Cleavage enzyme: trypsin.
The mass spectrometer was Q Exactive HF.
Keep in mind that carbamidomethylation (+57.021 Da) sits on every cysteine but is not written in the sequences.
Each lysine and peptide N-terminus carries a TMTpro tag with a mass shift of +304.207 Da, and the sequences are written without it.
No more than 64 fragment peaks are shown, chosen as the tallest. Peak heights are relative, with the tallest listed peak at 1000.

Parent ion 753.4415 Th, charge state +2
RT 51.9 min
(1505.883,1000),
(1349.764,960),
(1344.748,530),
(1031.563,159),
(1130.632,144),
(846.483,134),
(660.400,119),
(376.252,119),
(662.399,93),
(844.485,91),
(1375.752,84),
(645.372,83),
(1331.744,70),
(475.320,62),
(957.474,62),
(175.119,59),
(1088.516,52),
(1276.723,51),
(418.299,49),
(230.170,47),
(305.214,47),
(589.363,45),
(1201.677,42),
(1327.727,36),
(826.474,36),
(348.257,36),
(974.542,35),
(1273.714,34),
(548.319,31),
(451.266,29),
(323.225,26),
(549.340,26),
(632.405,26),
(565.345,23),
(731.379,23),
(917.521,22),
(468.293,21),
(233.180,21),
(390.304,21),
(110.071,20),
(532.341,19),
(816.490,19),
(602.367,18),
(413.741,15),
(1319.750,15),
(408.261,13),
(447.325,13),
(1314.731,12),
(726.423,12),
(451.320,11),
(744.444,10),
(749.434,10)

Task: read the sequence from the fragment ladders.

In neutral form, the 2+ precursor at m/z 753.4415 has a mass of 1504.868 Da.

y fragments, read from the C-terminus, starting with one water and one proton (19.018):
y1 175.119: +156.101 = R
y 468.293: +293.174 = tentatively H + R, order unknown
y 565.345: +97.052 = P
y 662.399: +97.054 = P
y 749.434: +87.035 = S
y 846.483: +97.049 = P
y 917.521: +71.038 = A
y 974.542: +57.021 = G
y 1031.563: +57.021 = G
y 1130.632: +99.069 = V
Spacing between the final y ion and MH+: 375.24 = A with the terminal +304.21

Reading from the N-terminal end, the b series starts at a proton (1.007):
b1 376.252: +375.245 = A with the terminal +304.21
b2 475.320: +99.068 = V
b3 532.341: +57.021 = G
b4 589.363: +57.022 = G
b5 660.400: +71.037 = A
b7 844.485: +184.085 = tentatively P + S, order unknown

These steps get as far as AVGGAPSPP{293.174}R, leaving the gaps open.

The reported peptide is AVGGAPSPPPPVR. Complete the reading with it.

293.174 = PPV (calculated 293.174)
The peptide's calculated mass is 1504.869 Da.

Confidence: 0.99
Identified fragments:
mz,ion
175.119,y1
468.293,y4
565.345,y5
662.399,y6
749.434,y7
846.483,y8
917.521,y9
974.542,y10
1031.563,y11
1130.632,y12
376.252,b1
475.320,b2
532.341,b3
589.363,b4
660.400,b5
844.485,b7
451.266,y4-NH3
548.319,y5-NH3
645.372,y6-NH3
826.474,b7-H2O
348.257,a1
447.325,a2
632.405,a5
816.490,a7
744.444,prec-H2O 2+
1505.883,prec
305.214,cleaved tag